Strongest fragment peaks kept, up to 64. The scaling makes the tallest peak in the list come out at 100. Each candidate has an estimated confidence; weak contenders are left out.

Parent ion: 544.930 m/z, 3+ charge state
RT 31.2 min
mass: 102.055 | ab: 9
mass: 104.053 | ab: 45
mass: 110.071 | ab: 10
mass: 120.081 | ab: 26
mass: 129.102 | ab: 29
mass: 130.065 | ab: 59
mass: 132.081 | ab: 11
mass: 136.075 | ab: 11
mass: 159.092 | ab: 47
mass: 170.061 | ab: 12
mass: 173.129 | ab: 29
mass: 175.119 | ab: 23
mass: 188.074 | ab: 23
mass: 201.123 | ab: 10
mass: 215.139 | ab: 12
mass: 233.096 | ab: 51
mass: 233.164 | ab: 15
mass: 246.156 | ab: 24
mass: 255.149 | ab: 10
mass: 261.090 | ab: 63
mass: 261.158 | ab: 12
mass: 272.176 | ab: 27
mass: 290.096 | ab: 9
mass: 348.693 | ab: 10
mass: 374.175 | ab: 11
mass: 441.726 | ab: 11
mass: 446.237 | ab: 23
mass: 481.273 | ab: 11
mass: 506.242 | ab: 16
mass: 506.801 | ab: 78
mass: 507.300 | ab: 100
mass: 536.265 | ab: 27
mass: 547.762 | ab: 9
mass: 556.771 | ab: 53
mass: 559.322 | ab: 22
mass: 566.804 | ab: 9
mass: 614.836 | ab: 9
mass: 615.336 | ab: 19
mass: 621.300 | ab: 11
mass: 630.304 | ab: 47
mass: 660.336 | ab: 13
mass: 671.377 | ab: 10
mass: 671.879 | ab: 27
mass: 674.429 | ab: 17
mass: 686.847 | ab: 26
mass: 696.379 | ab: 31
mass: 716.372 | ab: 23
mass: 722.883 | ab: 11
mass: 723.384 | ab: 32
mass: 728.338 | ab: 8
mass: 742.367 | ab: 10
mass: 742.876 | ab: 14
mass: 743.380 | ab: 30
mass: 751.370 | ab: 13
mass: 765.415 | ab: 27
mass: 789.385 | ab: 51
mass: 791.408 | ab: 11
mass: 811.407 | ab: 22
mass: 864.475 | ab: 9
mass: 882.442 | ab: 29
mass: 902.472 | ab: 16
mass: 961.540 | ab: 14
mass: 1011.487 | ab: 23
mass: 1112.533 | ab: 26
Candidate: MELFTEADHLAEAR (near certain, 99%)
Molecular formula: C70H109N19O24S | Calculated mass: 1631.7614 Da | Explained intensity: 44% | Bond coverage: 12 of 13 | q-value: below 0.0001 | From protein: Esterase/lipase-like protein (Amuc_0519, B2UNY7) | Position in protein: 1-14
Fragment annotation:
mass: 102.055 | ab: 9 | annotation: imm. E
mass: 104.053 | ab: 45 | annotation: imm. M
mass: 110.071 | ab: 10 | annotation: imm. H
mass: 120.081 | ab: 26 | annotation: imm. F
mass: 129.102 | ab: 29 | annotation: ?
mass: 130.065 | ab: 59 | annotation: ?
mass: 132.081 | ab: 11 | annotation: ?
mass: 136.075 | ab: 11 | annotation: ?
mass: 159.092 | ab: 47 | annotation: ?
mass: 170.061 | ab: 12 | annotation: ?
mass: 173.129 | ab: 29 | annotation: ?
mass: 175.119 | ab: 23 | annotation: y1
mass: 188.074 | ab: 23 | annotation: ?
mass: 201.123 | ab: 10 | annotation: ?
mass: 215.139 | ab: 12 | annotation: ?
mass: 233.096 | ab: 51 | annotation: a2
mass: 233.164 | ab: 15 | annotation: internal LF-CO
mass: 246.156 | ab: 24 | annotation: y2
mass: 255.149 | ab: 10 | annotation: ?
mass: 261.090 | ab: 63 | annotation: b2
mass: 261.158 | ab: 12 | annotation: internal LF
mass: 272.176 | ab: 27 | annotation: ?
mass: 290.096 | ab: 9 | annotation: ?
mass: 348.693 | ab: 10 | annotation: y6 2+
mass: 374.175 | ab: 11 | annotation: b3
mass: 441.726 | ab: 11 | annotation: y8 2+
mass: 446.237 | ab: 23 | annotation: y4
mass: 481.273 | ab: 11 | annotation: ?
mass: 506.242 | ab: 16 | annotation: y9 2+
mass: 506.801 | ab: 78 | annotation: ?
mass: 507.300 | ab: 100 | annotation: ?
mass: 536.265 | ab: 27 | annotation: ?
mass: 547.762 | ab: 9 | annotation: y10-H2O 2+
mass: 556.771 | ab: 53 | annotation: y10 2+
mass: 559.322 | ab: 22 | annotation: y5
mass: 566.804 | ab: 9 | annotation: ?
mass: 614.836 | ab: 9 | annotation: ?
mass: 615.336 | ab: 19 | annotation: ?
mass: 621.300 | ab: 11 | annotation: y11-H2O 2+
mass: 630.304 | ab: 47 | annotation: y11 2+
mass: 660.336 | ab: 13 | annotation: ?
mass: 671.377 | ab: 10 | annotation: ?
mass: 671.879 | ab: 27 | annotation: ?
mass: 674.429 | ab: 17 | annotation: ?
mass: 686.847 | ab: 26 | annotation: y12 2+
mass: 696.379 | ab: 31 | annotation: y6
mass: 716.372 | ab: 23 | annotation: ?
mass: 722.883 | ab: 11 | annotation: ?
mass: 723.384 | ab: 32 | annotation: ?
mass: 728.338 | ab: 8 | annotation: ?
mass: 742.367 | ab: 10 | annotation: y13-H2O 2+
mass: 742.876 | ab: 14 | annotation: ?
mass: 743.380 | ab: 30 | annotation: ?
mass: 751.370 | ab: 13 | annotation: y13 2+
mass: 765.415 | ab: 27 | annotation: ?
mass: 789.385 | ab: 51 | annotation: ?
mass: 791.408 | ab: 11 | annotation: ?
mass: 811.407 | ab: 22 | annotation: y7
mass: 864.475 | ab: 9 | annotation: ?
mass: 882.442 | ab: 29 | annotation: y8
mass: 902.472 | ab: 16 | annotation: ?
mass: 961.540 | ab: 14 | annotation: ?
mass: 1011.487 | ab: 23 | annotation: y9
mass: 1112.533 | ab: 26 | annotation: y10

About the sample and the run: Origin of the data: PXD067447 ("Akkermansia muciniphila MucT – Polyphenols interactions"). Sample origin: Akkermansia muciniphila ATCC BAA-835. Peptides were generated by digestion with trypsin. Which instrument and fragmentation? Orbitrap Exploris 480 and HCD.